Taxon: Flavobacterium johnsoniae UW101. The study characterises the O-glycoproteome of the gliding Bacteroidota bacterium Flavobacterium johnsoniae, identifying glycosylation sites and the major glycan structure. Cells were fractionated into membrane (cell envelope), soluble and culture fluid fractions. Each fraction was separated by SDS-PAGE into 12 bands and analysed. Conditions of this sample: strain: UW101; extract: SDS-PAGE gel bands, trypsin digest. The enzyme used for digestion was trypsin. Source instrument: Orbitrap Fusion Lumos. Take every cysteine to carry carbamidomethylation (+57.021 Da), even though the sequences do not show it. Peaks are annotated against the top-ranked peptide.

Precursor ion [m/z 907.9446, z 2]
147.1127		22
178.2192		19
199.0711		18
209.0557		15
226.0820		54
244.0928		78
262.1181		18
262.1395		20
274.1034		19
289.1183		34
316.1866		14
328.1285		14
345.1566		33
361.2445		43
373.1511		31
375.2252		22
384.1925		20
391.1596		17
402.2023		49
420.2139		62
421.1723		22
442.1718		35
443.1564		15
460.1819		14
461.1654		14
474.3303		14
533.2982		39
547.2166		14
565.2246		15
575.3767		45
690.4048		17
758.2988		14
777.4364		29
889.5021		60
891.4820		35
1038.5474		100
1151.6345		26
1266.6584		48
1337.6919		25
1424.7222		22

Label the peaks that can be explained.
y1 +K at 147.11, y3 +TL at 361.24, y4 +I at 474.33, y5 +T at 575.38, y6 +D at 690.40, y7 +S at 777.44, y8 +N at 891.48, y9 +F at 1038.55, y10 +I at 1151.63, y11 +D at 1266.66, y12 +A at 1337.69, y13 +S at 1424.72, b2 +EN at 244.09, b3 +F at 391.16, b2-H2O at 226.08, b3-H2O at 373.15, b4-H2O at 460.18, b4-NH3 at 461.17, int. NF at 262.12, int. SAD at 274.10, int. TIT at 316.19, int. FSAD at 421.17

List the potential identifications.
ENFSADIFNSDTITLK [confident]